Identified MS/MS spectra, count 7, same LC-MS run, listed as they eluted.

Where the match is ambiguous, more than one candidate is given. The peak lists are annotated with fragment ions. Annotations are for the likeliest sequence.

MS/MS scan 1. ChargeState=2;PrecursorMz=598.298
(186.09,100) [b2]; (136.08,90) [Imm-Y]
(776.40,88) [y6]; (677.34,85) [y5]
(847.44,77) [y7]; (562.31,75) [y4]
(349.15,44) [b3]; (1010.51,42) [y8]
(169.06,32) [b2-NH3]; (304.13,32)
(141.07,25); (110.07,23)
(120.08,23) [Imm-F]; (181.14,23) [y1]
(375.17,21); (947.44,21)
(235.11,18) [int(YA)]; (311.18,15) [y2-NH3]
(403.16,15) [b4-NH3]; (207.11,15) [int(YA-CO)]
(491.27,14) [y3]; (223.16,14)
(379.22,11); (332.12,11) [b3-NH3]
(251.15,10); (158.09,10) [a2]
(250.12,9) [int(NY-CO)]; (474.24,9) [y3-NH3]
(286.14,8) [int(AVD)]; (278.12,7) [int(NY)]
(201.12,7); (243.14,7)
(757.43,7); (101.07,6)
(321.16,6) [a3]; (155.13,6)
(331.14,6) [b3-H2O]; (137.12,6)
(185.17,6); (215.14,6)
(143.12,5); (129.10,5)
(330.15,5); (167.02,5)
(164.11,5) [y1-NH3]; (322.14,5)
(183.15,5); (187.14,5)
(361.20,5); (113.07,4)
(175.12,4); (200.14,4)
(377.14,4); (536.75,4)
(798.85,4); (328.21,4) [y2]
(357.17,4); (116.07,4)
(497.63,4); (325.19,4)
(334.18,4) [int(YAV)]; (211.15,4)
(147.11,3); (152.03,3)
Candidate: ANYAVDAYFR[+6.0201] - 0.99
Modified residues: a heavy SILAC label on R10 | Bonds covered: 8 of 9 | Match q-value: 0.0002 | Stretches of unproven order: A1-N2

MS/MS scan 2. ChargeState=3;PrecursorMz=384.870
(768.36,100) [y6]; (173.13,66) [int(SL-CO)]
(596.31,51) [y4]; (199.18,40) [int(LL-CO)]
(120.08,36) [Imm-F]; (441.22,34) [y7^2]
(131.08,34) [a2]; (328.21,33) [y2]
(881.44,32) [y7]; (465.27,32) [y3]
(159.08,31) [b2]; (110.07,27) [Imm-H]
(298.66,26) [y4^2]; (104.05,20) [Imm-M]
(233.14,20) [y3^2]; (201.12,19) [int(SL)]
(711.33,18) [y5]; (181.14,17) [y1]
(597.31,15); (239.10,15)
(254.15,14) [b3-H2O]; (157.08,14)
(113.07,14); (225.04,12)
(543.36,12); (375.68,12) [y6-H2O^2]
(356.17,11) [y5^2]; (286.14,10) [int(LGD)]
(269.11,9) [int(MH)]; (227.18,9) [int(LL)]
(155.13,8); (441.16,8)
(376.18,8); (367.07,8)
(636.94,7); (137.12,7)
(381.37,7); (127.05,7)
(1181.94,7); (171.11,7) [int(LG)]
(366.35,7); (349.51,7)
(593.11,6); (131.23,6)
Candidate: ASLLGDMHFR[+6.0201] - 0.99
Modified residues: a heavy SILAC label on R10 | Bonds covered: 8 of 9 | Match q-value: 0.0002 | Stretches of unproven order: A1-S2

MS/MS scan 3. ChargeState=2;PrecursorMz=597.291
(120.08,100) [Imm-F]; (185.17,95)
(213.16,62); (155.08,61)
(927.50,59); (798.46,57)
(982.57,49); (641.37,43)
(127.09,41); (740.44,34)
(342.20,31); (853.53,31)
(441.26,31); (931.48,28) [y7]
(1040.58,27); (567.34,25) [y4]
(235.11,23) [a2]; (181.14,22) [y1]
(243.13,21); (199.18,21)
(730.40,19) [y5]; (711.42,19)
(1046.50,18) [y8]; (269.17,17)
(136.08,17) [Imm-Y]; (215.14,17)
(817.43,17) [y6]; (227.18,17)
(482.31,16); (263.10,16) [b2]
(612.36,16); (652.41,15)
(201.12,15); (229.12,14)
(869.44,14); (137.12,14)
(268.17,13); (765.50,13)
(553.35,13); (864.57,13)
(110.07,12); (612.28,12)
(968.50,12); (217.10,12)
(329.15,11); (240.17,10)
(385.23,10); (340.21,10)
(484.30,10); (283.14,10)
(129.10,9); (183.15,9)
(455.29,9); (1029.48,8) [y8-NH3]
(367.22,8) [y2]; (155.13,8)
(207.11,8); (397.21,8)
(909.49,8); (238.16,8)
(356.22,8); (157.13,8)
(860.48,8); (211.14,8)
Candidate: FDNSYSLWR[+6.0201] - 0.98
Modified residues: a heavy SILAC label on R9 | Bonds covered: 7 of 8 | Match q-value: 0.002 | Stretches of unproven order: S6-L7

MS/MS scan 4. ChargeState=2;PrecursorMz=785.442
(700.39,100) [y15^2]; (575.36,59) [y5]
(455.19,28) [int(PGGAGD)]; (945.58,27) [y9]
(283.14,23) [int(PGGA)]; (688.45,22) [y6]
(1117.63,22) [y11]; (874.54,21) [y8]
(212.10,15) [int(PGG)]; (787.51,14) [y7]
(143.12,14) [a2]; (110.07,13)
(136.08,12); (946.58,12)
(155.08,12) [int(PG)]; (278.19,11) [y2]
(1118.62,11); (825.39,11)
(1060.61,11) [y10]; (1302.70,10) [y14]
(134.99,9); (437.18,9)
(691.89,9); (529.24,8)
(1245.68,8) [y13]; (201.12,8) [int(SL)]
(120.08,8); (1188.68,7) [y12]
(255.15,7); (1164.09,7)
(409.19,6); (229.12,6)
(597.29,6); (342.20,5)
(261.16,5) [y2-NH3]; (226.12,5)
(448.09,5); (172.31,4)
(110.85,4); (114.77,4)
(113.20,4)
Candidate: AVPGGAGDASVLPSLPR[+6.0201] - 0.99
Modified residues: a heavy SILAC label on R17 | Bonds covered: 12 of 16 | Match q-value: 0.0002 | Stretches of unproven order: A1-V2, P13-L15, P16-R17

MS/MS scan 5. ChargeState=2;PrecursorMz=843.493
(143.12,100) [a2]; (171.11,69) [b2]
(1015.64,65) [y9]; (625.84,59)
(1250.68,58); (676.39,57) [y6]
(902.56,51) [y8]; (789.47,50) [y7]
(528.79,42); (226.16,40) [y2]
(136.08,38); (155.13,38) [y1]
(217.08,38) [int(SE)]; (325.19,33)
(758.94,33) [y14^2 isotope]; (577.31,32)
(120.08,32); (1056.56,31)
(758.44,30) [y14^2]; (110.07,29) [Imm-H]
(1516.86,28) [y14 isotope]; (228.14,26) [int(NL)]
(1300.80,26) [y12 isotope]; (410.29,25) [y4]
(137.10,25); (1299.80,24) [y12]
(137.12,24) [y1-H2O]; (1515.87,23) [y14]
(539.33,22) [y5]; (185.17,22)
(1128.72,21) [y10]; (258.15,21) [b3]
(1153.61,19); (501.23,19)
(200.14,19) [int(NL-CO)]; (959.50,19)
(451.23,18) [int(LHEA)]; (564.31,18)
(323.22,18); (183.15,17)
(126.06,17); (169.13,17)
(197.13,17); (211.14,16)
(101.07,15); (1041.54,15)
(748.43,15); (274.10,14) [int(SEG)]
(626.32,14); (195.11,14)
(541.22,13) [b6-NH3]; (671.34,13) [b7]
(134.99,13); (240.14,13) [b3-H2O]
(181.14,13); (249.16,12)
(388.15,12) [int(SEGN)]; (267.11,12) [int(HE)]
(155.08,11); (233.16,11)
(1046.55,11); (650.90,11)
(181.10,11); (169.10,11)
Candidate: AVSEGNLLLLHEALAK[+8.0142] - 0.99
Modified residues: a heavy SILAC label on K16 | Bonds covered: 12 of 15 | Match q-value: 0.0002 | Stretches of unproven order: A1-V2, G5-N6, A13-L14

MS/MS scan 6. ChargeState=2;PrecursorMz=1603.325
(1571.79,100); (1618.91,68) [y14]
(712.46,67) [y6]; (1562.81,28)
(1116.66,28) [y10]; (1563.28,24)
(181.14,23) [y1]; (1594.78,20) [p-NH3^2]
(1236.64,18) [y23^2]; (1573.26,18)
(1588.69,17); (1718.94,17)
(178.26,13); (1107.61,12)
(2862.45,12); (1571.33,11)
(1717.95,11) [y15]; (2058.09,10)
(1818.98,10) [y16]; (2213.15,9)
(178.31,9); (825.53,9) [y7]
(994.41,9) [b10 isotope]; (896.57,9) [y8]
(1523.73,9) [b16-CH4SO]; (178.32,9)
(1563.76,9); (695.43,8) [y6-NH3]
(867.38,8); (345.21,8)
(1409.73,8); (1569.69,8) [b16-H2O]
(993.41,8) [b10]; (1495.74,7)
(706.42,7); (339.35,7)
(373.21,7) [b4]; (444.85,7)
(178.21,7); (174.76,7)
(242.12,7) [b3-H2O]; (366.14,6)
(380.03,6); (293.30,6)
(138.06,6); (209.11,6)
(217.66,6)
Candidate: TTGIVM[+15.9949]DSGDGVTHTVPIYEGYALPHAILR[+6.0201] - 0.90
Modified residues: oxidation on M6 and a heavy SILAC label on R30 | Bonds covered: 11 of 29 | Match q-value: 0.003 | Stretches of unproven order: T1-I4, V5-D7, S8-D10, G11-H14, P17-E20, G21-Y22, P25-L29

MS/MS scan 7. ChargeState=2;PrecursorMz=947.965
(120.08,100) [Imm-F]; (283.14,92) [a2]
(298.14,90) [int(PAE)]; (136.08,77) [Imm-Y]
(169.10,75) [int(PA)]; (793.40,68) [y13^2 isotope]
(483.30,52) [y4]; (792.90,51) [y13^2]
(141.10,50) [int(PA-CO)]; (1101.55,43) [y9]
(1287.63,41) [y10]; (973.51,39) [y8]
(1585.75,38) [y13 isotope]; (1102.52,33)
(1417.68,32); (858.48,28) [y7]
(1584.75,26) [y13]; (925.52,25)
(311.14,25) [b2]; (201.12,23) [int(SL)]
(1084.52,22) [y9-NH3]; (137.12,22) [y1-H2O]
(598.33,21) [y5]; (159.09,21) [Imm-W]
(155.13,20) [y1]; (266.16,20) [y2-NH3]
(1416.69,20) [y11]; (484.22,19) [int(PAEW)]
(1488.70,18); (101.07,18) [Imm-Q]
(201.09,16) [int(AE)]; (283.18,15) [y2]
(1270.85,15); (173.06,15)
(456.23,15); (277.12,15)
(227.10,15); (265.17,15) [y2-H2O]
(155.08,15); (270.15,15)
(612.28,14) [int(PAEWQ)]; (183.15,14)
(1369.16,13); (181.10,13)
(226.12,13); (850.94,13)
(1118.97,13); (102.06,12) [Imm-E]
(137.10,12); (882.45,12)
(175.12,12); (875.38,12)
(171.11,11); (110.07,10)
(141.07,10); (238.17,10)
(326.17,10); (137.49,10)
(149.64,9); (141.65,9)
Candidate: FYPAEWQDFLDSLQK[+8.0142] - 0.99
Modified residues: a heavy SILAC label on K15 | Bonds covered: 10 of 14 | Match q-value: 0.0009 | Stretches of unproven order: F1-Y2, P3-A4, F9-L10, S12-L13

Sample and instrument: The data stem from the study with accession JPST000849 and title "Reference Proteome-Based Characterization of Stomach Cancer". The sample was obtained from Homo sapiens. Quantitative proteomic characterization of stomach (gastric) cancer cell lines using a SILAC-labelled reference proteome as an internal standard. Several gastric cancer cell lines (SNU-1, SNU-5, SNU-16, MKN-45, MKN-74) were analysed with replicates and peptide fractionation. Gastric cancer cell lysates mixed with a heavy SILAC-labelled reference proteome, digested, peptides fractionated, and fractions analysed by LC-MS/MS on a Q Exactive. Experimental condition: strain: SNU-16; material: cells; health: stomach cancer; fraction: fraction 6. For digestion, trypsin was used. MS instrument: Q Exactive | fragmentation: HCD.